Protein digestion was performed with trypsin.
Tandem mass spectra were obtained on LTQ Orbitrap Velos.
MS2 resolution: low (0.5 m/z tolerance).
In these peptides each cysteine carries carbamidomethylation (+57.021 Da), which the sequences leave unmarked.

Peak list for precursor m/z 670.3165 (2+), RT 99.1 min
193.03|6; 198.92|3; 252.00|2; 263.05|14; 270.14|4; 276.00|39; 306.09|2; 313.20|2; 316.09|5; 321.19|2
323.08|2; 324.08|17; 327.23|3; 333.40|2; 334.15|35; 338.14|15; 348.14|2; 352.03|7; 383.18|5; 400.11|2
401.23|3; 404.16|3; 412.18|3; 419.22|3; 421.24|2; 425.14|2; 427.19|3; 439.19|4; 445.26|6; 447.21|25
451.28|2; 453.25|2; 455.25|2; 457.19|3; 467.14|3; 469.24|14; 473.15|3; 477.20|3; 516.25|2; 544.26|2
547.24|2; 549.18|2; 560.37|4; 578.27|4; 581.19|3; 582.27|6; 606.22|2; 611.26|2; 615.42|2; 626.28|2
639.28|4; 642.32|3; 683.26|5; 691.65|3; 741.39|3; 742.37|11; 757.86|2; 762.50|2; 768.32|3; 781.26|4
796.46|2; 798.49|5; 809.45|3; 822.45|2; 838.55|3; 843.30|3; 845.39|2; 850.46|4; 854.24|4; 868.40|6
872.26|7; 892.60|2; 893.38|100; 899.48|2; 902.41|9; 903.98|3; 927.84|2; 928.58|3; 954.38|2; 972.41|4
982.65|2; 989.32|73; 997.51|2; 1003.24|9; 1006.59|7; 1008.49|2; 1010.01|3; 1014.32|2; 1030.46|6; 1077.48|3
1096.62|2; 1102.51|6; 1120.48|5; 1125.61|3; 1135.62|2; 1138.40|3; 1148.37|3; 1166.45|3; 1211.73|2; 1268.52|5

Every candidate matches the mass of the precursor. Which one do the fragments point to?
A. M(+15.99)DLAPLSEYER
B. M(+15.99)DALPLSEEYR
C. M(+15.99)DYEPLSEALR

B

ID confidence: 99%
Peak identities:
893.38: y7
334.15: b3
447.21: b4
338.14: y2
263.05: b2
1006.59: y8
683.26: y5
316.09: b3-H2O
639.28: b6-H2O
578.27: y4-H2O
467.14: y3
419.22: a4
1077.48: y9
306.09: a3
516.25: a5
796.46: y6
321.19: y2-NH3
845.39: a8
544.26: b5